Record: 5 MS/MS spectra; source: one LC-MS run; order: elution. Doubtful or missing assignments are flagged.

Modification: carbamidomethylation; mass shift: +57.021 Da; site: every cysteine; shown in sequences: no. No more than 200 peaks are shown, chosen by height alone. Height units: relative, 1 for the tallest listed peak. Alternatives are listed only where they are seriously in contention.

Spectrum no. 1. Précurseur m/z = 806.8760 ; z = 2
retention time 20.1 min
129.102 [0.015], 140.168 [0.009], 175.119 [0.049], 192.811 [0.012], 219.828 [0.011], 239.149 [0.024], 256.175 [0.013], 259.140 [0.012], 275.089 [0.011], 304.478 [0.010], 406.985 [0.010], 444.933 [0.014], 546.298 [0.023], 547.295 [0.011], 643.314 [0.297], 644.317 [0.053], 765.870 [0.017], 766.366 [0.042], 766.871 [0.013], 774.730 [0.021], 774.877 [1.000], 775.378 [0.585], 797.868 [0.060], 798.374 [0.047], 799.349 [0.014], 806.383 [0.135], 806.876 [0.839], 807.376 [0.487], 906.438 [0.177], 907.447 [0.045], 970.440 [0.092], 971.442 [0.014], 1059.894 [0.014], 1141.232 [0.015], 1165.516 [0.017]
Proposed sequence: VRQSGDSM(ox)GFNAATR
Est. probability: 0.60
Other possibilities: none
Assigned peaks: [(175.119, "y1"), (239.149, "b2-17"), (256.175, "b2"), (259.140, "y2-17"), (643.314, "b6"), (644.317, "b6 isotope"), (774.877, "precursor-64^2"), (775.378, "precursor-64^2 isotope"), (797.868, "precursor-18^2"), (798.374, "precursor-18^2 isotope"), (806.876, "precursor^2"), (807.376, "precursor^2 isotope"), (906.438, "y9-64"), (907.447, "y9-64 isotope"), (970.440, "y9"), (971.442, "y9 isotope"), (1165.516, "y12-64")]

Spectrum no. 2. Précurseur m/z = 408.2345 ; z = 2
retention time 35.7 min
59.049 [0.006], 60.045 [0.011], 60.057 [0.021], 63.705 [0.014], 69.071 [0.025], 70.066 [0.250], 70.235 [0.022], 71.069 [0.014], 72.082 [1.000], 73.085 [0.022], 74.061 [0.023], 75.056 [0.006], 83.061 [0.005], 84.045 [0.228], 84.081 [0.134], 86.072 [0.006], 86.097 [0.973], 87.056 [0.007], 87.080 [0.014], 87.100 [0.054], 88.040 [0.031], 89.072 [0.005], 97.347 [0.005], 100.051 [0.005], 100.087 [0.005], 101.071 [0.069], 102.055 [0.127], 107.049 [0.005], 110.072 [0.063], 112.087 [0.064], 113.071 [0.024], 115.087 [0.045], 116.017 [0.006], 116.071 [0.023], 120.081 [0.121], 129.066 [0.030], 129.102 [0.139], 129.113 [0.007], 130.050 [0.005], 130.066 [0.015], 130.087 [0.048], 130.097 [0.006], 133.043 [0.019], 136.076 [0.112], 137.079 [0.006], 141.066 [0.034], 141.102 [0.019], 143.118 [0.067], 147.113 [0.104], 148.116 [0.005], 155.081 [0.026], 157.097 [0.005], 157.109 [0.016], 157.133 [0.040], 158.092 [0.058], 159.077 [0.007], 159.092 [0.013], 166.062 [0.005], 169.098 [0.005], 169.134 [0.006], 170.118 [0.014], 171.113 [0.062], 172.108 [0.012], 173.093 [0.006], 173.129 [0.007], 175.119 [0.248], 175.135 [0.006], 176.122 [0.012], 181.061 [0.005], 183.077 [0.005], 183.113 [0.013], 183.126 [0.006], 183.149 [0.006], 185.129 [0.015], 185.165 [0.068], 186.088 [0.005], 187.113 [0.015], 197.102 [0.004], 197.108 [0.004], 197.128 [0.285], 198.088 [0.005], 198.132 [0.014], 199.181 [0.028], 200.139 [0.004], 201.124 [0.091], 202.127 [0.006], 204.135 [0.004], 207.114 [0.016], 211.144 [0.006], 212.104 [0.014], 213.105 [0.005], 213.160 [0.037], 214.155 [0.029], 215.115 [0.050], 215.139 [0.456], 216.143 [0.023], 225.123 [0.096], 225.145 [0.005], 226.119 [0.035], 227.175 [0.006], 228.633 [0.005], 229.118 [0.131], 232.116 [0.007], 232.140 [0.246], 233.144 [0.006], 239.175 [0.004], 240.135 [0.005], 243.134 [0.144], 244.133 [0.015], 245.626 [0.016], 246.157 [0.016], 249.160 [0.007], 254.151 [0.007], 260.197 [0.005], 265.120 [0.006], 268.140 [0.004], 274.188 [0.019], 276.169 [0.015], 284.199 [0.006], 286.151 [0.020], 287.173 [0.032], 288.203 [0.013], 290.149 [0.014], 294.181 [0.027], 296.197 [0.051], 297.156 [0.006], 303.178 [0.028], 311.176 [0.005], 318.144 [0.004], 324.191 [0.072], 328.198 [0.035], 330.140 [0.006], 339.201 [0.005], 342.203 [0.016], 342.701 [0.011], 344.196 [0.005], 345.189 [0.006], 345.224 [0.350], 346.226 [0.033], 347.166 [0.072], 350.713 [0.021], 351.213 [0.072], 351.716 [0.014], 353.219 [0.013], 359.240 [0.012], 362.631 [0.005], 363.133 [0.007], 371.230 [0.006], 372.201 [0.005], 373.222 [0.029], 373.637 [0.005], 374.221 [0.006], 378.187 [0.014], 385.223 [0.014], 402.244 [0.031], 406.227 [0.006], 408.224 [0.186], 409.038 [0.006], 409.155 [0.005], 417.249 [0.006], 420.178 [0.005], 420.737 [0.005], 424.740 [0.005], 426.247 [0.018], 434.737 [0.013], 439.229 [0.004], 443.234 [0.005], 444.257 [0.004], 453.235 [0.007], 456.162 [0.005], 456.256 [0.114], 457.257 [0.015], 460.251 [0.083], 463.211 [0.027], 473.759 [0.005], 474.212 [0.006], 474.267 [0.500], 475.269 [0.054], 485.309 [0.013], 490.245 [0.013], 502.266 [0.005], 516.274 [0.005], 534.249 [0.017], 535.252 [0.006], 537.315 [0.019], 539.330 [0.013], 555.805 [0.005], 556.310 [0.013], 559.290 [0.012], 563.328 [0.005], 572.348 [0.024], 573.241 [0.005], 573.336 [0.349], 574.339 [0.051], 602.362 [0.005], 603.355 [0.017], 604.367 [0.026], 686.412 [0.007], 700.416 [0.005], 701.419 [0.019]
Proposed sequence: ELVELGR
Est. probability: 0.98
Other possibilities: none
Assigned peaks: [(72.082, "Imm-V"), (73.085, "Imm-V isotope"), (84.045, "Imm-E-18"), (86.097, "Imm-L/I"), (87.100, "Imm-L/I isotope"), (102.055, "a1"), (112.087, "Imm-R-17"), (129.113, "Imm-R"), (143.118, "internal LG-28"), (157.109, "y1-18"), (158.092, "y1-17"), (171.113, "internal LG"), (175.119, "y1"), (176.122, "y1 isotope"), (185.165, "internal LV-28"), (201.124, "internal VE-28"), (202.127, "internal VE-28 isotope"), (213.160, "internal LV"), (215.115, "y2-17"), (215.139, "a2"), (216.143, "a2 isotope"), (225.123, "b2-18"), (228.633, "y4-18^2"), (229.118, "internal VE"), (232.140, "y2"), (233.144, "y2 isotope"), (243.134, "b2"), (287.173, "y5^2"), (324.191, "b3-18"), (328.198, "y3-17"), (342.203, "b3"), (345.224, "y3"), (346.226, "y3 isotope"), (453.235, "b4-18"), (456.256, "y4-18"), (457.257, "y4-18 isotope"), (474.267, "y4"), (475.269, "y4 isotope"), (556.310, "y5-17"), (573.336, "y5"), (574.339, "y5 isotope")]

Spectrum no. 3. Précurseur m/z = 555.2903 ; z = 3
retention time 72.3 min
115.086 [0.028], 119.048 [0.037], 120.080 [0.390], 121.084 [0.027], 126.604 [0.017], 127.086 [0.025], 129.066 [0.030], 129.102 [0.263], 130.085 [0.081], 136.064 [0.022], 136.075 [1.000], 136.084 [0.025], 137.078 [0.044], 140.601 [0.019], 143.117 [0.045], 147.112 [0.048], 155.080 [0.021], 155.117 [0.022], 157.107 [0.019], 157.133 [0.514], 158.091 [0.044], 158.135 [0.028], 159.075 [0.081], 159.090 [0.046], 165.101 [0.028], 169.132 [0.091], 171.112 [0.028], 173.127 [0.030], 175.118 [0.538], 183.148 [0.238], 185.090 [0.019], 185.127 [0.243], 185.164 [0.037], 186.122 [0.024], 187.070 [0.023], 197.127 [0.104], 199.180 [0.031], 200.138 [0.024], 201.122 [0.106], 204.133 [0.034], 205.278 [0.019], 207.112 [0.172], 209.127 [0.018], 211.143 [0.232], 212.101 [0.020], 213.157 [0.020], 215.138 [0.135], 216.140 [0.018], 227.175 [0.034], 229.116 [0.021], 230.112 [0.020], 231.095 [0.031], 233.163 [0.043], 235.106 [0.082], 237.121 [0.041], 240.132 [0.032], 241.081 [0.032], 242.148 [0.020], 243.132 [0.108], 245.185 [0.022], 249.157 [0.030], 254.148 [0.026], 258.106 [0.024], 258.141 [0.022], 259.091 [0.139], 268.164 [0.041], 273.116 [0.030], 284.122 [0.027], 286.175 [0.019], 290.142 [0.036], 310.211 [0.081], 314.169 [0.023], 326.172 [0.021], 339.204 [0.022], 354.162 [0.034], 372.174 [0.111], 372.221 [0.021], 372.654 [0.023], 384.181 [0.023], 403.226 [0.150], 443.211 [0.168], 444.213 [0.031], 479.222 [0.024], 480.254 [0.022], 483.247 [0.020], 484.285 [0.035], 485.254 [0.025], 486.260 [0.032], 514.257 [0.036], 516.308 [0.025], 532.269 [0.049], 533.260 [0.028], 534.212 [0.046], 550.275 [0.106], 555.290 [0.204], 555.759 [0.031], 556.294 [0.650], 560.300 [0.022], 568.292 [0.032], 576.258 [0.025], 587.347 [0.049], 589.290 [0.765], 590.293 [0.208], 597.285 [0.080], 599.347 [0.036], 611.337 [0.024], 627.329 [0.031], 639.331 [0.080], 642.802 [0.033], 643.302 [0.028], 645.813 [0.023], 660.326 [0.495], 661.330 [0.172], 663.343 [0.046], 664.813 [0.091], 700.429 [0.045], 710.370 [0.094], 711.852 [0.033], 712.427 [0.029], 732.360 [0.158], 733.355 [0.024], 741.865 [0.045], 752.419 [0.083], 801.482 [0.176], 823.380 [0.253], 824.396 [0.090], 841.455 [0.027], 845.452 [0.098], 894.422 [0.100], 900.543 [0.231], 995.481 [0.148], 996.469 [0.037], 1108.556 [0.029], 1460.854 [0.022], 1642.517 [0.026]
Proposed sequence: AIEEILTAYAGEIDR
Est. probability: 0.99
Other possibilities: none
Assigned peaks: [(129.066, "internal AG"), (136.075, "Imm-Y"), (137.078, "Imm-Y isotope"), (157.107, "y1-18"), (157.133, "a2"), (158.091, "y1-17"), (158.135, "a2 isotope"), (159.075, "internal GE-28"), (175.118, "y1"), (185.127, "b2"), (187.070, "internal GE"), (197.127, "internal LT-18"), (199.180, "internal IL-28"), (201.122, "internal ID-28"), (207.112, "internal AY-28"), (215.138, "internal LT"), (216.140, "internal LT isotope"), (227.175, "internal IL"), (229.116, "internal ID"), (231.095, "internal EE-28"), (235.106, "internal AY"), (241.081, "internal EE-18"), (243.132, "internal IE"), (258.106, "internal AGE"), (259.091, "internal EE"), (273.116, "y2-17"), (286.175, "a3"), (290.142, "y2"), (314.169, "b3"), (354.162, "internal IEE-18"), (372.174, "internal IEE"), (403.226, "y3"), (443.211, "b4"), (444.213, "b4 isotope"), (485.254, "internal IEEI"), (514.257, "y4-18"), (532.269, "y4"), (555.290, "precursor^3"), (589.290, "y5"), (590.293, "y5 isotope"), (660.326, "y6"), (661.330, "y6 isotope"), (752.419, "b7-18"), (841.455, "b8"), (894.422, "y8"), (995.481, "y9"), (1108.556, "y10")]

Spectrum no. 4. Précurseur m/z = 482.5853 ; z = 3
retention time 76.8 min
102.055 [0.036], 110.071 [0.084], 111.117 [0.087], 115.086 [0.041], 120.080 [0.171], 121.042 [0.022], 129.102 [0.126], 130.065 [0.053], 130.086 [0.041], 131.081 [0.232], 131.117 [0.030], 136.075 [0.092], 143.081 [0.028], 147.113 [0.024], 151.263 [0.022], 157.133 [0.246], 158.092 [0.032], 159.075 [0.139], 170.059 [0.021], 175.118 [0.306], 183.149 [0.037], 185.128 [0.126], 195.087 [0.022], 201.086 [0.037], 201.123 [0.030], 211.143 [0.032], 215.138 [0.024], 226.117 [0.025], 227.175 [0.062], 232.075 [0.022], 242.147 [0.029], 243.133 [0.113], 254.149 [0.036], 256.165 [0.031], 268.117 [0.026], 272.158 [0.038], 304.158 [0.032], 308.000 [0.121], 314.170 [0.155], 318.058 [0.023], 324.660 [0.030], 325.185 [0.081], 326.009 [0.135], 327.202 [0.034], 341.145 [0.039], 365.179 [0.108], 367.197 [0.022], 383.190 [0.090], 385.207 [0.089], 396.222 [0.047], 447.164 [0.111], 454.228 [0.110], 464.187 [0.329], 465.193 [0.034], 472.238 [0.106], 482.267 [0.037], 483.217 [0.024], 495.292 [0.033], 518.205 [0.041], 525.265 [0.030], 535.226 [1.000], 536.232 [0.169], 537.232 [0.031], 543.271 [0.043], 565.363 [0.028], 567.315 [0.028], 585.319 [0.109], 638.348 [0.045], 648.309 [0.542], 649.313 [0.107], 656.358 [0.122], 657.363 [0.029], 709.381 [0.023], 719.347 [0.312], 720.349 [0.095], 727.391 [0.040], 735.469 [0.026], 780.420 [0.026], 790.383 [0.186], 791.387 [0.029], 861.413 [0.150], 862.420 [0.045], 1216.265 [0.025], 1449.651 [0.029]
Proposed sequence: SALEALAAALACER
Est. probability: 0.99
Other possibilities: none
Assigned peaks: [(102.055, "Imm-E"), (115.086, "internal AA-28"), (131.081, "a2"), (143.081, "internal AA"), (157.133, "internal AL-28"), (158.092, "y1-17"), (159.075, "b2"), (175.118, "y1"), (185.128, "internal AL"), (201.086, "internal EA"), (215.138, "internal LE-28"), (232.075, "internal AC"), (243.133, "internal LE"), (254.149, "b3-18"), (256.165, "internal ALA"), (268.117, "y4^2"), (272.158, "b3"), (304.158, "y2"), (314.170, "internal ALE"), (324.660, "y5^2"), (327.202, "internal ALAA"), (383.190, "b4-18"), (385.207, "internal ALEA"), (447.164, "y3-17"), (454.228, "b5-18"), (464.187, "y3"), (465.193, "y3 isotope"), (472.238, "b5"), (518.205, "y4-17"), (535.226, "y4"), (536.232, "y4 isotope"), (537.232, "y4 2nd isotope"), (567.315, "b6-18"), (585.319, "b6"), (638.348, "b7-18"), (648.309, "y5"), (649.313, "y5 isotope"), (656.358, "b7"), (657.363, "b7 isotope"), (709.381, "b8-18"), (719.347, "y6"), (720.349, "y6 isotope"), (727.391, "b8"), (780.420, "b9-18"), (790.383, "y7"), (791.387, "y7 isotope"), (861.413, "y8"), (862.420, "y8 isotope")]

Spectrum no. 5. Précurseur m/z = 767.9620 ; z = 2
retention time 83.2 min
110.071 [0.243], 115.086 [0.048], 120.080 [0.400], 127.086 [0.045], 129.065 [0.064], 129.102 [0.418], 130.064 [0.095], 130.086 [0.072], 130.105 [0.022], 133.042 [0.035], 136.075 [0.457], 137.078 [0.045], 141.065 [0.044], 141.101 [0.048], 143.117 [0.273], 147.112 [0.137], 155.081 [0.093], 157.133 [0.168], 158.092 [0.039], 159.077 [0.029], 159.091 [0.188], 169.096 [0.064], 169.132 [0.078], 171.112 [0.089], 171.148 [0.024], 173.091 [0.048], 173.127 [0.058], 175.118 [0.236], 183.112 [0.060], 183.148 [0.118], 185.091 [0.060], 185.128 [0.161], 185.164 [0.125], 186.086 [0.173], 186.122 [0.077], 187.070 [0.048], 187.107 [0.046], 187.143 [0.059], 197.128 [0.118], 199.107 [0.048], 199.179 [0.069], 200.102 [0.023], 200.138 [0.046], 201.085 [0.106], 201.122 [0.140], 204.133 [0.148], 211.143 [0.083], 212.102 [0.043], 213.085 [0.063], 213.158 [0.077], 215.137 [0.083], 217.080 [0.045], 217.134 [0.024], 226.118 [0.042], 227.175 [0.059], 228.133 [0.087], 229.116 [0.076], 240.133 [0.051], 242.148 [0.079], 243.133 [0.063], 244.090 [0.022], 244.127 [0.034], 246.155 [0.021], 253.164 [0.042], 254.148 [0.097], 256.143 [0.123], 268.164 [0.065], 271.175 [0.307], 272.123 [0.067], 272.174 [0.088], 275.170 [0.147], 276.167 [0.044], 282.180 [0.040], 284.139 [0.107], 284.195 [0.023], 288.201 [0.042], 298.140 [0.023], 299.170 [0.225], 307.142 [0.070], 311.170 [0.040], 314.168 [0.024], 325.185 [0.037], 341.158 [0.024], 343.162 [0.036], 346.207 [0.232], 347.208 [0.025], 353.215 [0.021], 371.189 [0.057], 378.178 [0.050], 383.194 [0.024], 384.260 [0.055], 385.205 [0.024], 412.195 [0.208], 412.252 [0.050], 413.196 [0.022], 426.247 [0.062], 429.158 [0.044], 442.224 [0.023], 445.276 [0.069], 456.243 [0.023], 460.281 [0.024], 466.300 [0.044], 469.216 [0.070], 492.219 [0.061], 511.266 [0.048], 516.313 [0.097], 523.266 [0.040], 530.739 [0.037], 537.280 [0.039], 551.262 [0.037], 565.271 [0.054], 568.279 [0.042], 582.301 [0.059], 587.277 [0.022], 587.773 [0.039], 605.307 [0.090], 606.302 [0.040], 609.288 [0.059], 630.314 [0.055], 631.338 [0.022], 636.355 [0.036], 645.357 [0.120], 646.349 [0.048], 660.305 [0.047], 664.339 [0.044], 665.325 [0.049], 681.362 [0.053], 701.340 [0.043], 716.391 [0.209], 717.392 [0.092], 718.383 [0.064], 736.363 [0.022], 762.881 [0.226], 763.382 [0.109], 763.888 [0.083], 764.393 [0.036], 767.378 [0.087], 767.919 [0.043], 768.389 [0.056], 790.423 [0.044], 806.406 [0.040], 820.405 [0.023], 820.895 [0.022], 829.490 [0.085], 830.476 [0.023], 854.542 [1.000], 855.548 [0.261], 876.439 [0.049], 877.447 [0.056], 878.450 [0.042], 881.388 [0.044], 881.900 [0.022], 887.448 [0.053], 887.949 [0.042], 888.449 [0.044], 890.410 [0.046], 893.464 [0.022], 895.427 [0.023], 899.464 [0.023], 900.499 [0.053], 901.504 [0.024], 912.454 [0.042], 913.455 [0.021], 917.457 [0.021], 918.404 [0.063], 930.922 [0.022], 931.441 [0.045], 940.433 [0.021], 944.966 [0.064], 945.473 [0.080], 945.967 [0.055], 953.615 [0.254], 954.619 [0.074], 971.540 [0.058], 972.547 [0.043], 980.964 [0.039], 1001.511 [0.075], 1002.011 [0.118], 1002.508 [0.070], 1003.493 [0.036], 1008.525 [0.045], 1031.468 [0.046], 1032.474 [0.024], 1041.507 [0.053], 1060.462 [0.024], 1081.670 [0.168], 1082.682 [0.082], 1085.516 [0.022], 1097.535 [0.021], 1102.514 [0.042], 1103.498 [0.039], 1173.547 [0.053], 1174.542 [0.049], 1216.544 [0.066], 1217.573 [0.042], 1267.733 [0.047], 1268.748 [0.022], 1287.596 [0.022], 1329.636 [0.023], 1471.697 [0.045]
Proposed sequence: LGPWQVPALLAITR
Est. probability: 0.90
Other possibilities: none
Assigned peaks: [(143.117, "a2"), (158.092, "y1-17"), (159.091, "Imm-W"), (171.112, "b2"), (175.118, "y1"), (268.164, "b3"), (276.167, "y2"), (282.180, "internal PAL"), (325.185, "internal QVP"), (341.158, "internal GPW"), (412.195, "internal PWQ"), (413.196, "internal PWQ isotope"), (460.281, "y4"), (466.300, "internal PALLA"), (469.216, "internal GPWQ"), (511.266, "internal PWQV"), (565.271, "b5-17"), (582.301, "b5"), (664.339, "b6-17"), (681.362, "b6"), (854.542, "y8"), (855.548, "y8 isotope"), (953.615, "y9"), (954.619, "y9 isotope"), (1081.670, "y10"), (1082.682, "y10 isotope")]
Likely also present: GAGIIDGSREEMLAAIAEAVAAGK/3 at m/z 767.40, with b2 129.065, y1 147.112, b3 186.086, y2 204.133, y3 275.170, b4 299.170, y4 346.207, b5 412.252, y5 445.276, y6 516.313, y7 645.357, y8 716.391, b11 1085.516, b13 1329.636

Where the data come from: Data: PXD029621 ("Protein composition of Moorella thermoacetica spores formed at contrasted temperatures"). Sample origin: Moorella thermoacetica ATCC 39073. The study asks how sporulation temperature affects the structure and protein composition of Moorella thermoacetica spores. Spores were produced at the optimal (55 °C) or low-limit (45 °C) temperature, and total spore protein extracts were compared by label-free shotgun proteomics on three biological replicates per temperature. Sample details: strain: ATCC 39073; material: spores; treatment: sporulation at 55 °C; medium: meat liver agar; extract: total spore protein extract. Proteolytic enzyme: trypsin. Instrument: Exactive Plus; fragmentation: HCD.